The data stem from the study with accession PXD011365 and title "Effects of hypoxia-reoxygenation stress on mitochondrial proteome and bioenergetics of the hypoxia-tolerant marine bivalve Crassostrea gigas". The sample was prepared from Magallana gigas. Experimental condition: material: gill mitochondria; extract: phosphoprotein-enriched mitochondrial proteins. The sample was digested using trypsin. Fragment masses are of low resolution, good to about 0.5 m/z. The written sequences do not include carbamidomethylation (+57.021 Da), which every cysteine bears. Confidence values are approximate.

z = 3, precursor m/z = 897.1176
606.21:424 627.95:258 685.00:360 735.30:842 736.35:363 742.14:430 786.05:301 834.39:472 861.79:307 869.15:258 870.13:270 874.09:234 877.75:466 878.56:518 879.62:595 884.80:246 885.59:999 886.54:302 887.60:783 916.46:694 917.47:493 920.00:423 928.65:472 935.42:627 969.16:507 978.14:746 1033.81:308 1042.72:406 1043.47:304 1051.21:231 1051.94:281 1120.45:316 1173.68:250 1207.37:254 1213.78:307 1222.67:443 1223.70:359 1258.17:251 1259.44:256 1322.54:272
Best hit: RPAQTQSFPLQLDSGQTVECTVAR, high
Modified residues: only the fixed ones | Error: +0.7 ppm | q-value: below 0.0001 | Measured neutral mass: 2688.331 Da | Residues whose order the peaks leave open: R1-F8, P9-Q11, G15-Q16, C20-V22, A23-R24
Fragment ions:
* 606.21 = y5
* 627.95 = b11^2
* 735.30 = y6
* 736.35 = y6 M+1
* 742.14 = b13^2
* 834.39 = y7
* 869.15 = b16-H2O^2
* 887.60 = y16^2
* 916.46 = b8
* 917.47 = b8 M+1
* 928.65 = b17^2
* 935.42 = y8
* 978.14 = b18^2
* 1042.72 = b19^2
* 1120.45 = y10
* 1207.37 = y11
* 1222.67 = b22^2
* 1258.17 = b23^2 or y23-H2O^2
* 1322.54 = y12